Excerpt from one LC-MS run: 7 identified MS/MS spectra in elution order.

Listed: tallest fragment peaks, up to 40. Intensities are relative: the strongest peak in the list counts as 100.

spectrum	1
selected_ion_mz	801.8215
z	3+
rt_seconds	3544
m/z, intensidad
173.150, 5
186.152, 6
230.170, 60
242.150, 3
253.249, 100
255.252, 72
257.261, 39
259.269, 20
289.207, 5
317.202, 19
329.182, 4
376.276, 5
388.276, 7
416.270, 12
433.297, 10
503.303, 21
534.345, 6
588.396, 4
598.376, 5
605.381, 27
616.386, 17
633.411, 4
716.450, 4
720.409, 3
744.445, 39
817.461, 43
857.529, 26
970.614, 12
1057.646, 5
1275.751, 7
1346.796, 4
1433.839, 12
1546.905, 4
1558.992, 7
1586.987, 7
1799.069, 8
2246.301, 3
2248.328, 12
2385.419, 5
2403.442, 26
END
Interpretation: [TMT6plex]-SVSLQLISATK[TMT6plex]PDATGK[TMT6plex]
Match probability: 99%
Next best: nothing close
Precursor neutral mass: 2402.443 Da
Interpreted peaks:
- 376.276: y1
- 433.297: y2
- 534.345: y3
- 605.381: y4
- 720.409: y5
- 817.461: y6
- 1346.796: y9
- 1433.839: y10
- 317.202: b1
- 416.270: b2
- 503.303: b3
- 616.386: b4
- 744.445: b5
- 857.529: b6
- 970.614: b7
- 1057.646: b8
- 1586.987: b11
- 1799.069: b13
- 598.376: b4-H2O
- 289.207: a1
- 388.276: a2
- 588.396: a4
- 716.450: a5
- 1558.992: a11
- 2403.442: p
- 242.150: LQ internal
- 329.182: SLQ internal
- 230.170: tag ion

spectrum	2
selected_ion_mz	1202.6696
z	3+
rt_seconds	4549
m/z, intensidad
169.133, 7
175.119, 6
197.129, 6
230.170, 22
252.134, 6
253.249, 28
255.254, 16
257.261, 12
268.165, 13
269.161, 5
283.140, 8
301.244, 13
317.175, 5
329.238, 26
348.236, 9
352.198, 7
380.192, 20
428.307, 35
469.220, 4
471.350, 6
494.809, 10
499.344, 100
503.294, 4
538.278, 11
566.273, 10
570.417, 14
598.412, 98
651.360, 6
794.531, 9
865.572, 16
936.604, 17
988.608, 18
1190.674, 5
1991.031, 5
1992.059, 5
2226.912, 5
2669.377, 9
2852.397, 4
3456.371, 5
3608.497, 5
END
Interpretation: [TMT6plex]-VVAVPVAAPPGQWIGAGGSMIVESDK[TMT6plex]QTGAVR
Match probability: 90%
Next best: nothing close
Precursor neutral mass: 3604.987 Da
Interpreted peaks:
- 175.119: y1
- 503.294: y5
- 988.608: y7
- 494.809: y7 2+
- 1190.674: y9
- 329.238: b1
- 428.307: b2
- 499.344: b3
- 598.412: b4
- 794.531: b6
- 865.572: b7
- 936.604: b8
- 651.360: y10-H2O 2+
- 301.244: a1
- 471.350: a3
- 570.417: a4
- 169.133: VP-CO internal
- 197.129: VP internal
- 252.134: PPG internal
- 268.165: AVP internal
- 283.140: PGQ internal
- 380.192: PPGQ internal
- 469.220: PGQW internal
- 566.273: PPGQW internal
- 230.170: tag ion

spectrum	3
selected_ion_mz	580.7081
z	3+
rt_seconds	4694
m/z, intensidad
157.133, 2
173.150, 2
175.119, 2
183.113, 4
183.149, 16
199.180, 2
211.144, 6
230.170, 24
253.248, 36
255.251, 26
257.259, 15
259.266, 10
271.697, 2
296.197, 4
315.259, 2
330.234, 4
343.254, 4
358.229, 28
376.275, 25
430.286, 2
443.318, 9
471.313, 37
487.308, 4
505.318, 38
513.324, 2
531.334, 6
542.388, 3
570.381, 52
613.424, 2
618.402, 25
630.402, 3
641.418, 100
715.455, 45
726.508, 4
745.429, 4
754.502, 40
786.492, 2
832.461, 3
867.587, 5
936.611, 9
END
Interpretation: [TMT6plex]-QIVALLSAPLEK[TMT6plex]
Match probability: 99%
Next best: nothing close
Precursor neutral mass: 1739.102 Da
Interpreted peaks:
- 376.275: y1
- 505.318: y2
- 618.402: y3
- 715.455: y4
- 786.492: y5
- 358.229: b1
- 471.313: b2
- 570.381: b3
- 641.418: b4
- 754.502: b5
- 867.587: b6
- 487.308: y2-H2O
- 936.611: b7-H2O
- 330.234: a1
- 443.318: a2
- 542.388: a3
- 613.424: a4
- 726.508: a5
- 183.149: PL-CO internal
- 211.144: PL internal
- 230.170: tag ion

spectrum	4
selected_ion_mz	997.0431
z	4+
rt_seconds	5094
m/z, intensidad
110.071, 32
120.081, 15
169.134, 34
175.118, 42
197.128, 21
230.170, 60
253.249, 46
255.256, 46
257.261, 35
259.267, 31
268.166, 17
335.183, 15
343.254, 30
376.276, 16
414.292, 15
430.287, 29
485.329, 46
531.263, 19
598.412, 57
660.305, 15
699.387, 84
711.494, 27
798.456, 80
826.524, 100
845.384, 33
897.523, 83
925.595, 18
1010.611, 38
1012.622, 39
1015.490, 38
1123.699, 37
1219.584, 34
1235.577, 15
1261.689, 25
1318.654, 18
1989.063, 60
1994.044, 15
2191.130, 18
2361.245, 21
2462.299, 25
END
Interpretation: [TMT6plex]-LAALLDVSPVTDVTGISDSHTFVRPIYAGNALSTVR
Match probability: 90%
Next best: nothing close
Precursor neutral mass: 3984.143 Da
Interpreted peaks:
- 175.118: y1
- 1261.689: y12
- 1989.063: y18
- 2191.130: y20
- 2361.245: y22
- 2462.299: y23
- 343.254: b1
- 414.292: b2
- 485.329: b3
- 598.412: b4
- 711.494: b5
- 826.524: b6
- 925.595: b7
- 1012.622: b8
- 110.071: H immonium
- 120.081: F immonium
- 230.170: tag ion

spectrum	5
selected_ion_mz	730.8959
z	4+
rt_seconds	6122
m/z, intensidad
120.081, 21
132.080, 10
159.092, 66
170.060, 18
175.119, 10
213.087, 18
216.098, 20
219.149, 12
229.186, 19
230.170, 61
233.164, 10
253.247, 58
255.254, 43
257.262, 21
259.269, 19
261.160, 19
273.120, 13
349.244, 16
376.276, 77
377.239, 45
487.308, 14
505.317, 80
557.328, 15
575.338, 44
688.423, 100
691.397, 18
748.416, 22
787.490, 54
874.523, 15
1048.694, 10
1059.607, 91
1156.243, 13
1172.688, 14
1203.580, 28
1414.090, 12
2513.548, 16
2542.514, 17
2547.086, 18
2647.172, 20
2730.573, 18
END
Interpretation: [TMT6plex]-FPTLVSQGLLFVWPDENGWEK[TMT6plex]
Match probability: 99%
Next best: nothing close
Precursor neutral mass: 2919.554 Da
Interpreted peaks:
- 376.276: y1
- 505.317: y2
- 691.397: y3
- 748.416: y4
- 1203.580: y8
- 377.239: b1
- 575.338: b3
- 688.423: b4
- 787.490: b5
- 874.523: b6
- 1059.607: b8
- 1172.688: b9
- 487.308: y2-H2O
- 557.328: b3-H2O
- 349.244: a1
- 213.087: PD internal
- 216.098: SQ internal
- 233.164: LF-CO internal
- 261.160: LF internal
- 273.120: SQG internal
- 120.081: F immonium
- 159.092: W immonium
- 230.170: tag ion

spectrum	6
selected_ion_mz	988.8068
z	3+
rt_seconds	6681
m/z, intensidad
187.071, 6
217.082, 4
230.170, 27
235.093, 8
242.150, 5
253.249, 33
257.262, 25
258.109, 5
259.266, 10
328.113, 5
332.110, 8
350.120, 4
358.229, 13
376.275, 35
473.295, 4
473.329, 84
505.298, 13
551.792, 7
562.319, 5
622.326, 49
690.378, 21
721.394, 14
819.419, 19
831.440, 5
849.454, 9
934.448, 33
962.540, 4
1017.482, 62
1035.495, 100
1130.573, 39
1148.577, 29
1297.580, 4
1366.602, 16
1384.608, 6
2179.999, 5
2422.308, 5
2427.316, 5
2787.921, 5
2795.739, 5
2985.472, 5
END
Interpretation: [+229.1629]-QFGQEDTIC[+45.9877]SLVADAC[+45.9877]IQVC[+45.9877]PK[+229.1629]
Match probability: 90%
Next best: nothing close
Precursor neutral mass: 2963.399 Da
Interpreted peaks:
- 376.275: y1
- 473.329: y2
- 622.326: y3
- 721.394: y4
- 849.454: y5
- 962.540: y6
- 358.229: b1
- 505.298: b2
- 562.319: b3
- 690.378: b4
- 819.419: b5
- 934.448: b6
- 1035.495: b7
- 1148.577: b8
- 1297.580: b9
- 1384.608: b10
- 1017.482: b7-H2O
- 1130.573: b8-H2O
- 1366.602: b10-H2O
- 187.071: AD internal
- 217.082: DT internal
- 242.150: IQ internal
- 258.109: QE internal
- 332.110: IC[+45.9877]S-H2O internal
- 350.120: IC[+45.9877]S internal
- 230.170: tag ion

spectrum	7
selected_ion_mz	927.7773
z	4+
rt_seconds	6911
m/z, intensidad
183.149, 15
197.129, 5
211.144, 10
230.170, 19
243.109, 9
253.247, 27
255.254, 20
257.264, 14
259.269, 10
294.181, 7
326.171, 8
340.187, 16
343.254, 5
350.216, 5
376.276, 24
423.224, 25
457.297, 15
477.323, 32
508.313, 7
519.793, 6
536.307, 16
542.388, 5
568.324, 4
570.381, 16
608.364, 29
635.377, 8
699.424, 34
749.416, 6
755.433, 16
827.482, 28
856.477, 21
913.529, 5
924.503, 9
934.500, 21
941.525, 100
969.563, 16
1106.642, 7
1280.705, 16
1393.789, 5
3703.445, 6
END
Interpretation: [TMT6plex]-LNLEQNPLELPPVEIVNQGVEAILTFMTK[TMT6plex]
Match probability: 99%
Next best: nothing close
Precursor neutral mass: 3707.080 Da
Interpreted peaks:
- 376.276: y1
- 477.323: y2
- 608.364: y3
- 755.433: y4
- 856.477: y5
- 969.563: y6
- 343.254: b1
- 457.297: b2
- 570.381: b3
- 699.424: b4
- 827.482: b5
- 941.525: b6
- 1280.705: b9
- 1393.789: b10
- 924.503: b6-NH3
- 542.388: a3
- 913.529: a6
- 183.149: PL-CO internal
- 197.129: PV internal
- 211.144: PL internal
- 243.109: QN internal
- 294.181: PPV internal
- 326.171: PVE internal
- 340.187: PLE internal
- 423.224: PPVE internal
- 536.307: PPVEI internal
- 635.377: PPVEIV internal
- 230.170: tag ion

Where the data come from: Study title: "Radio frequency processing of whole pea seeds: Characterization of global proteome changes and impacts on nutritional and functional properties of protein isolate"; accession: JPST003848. Derived from Lathyrus oleraceus subsp. oleraceus. Conditions of this sample: material: seed protein isolate. Digestion of the proteins employed trypsin. The data come from Q Exactive.